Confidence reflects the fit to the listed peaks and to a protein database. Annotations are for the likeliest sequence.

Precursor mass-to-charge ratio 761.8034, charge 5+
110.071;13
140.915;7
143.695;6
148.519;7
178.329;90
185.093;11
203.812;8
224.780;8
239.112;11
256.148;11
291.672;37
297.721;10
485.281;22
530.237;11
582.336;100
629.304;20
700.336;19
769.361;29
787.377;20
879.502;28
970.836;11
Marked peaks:
- 485.281: y5
- 582.336: y6
- 291.672: y6^2
- 879.502: y9
- 239.112: b2
- 530.237: b5
- 629.304: b6
- 700.336: b7
- 787.377: b8
- 769.361: b8-H2O
- 185.093: PS internal
- 110.071: imm(H)
First choice: HTFSGVASVESSSGEAFHVGK[TMT6plex]TPIVGQPSIPGGPVR
Reliability: possible, 60%
Not ruled out: another sequence or form - possible, 40%
Observed mass: 3803.981 Da

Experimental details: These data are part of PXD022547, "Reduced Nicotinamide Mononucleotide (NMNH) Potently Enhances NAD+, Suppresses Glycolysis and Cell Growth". The sample was obtained from Homo sapiens. Experimental condition: material: cultured cells. Digestion: trypsin. Recorded with HCD fragmentation (instrument: Orbitrap Fusion Lumos).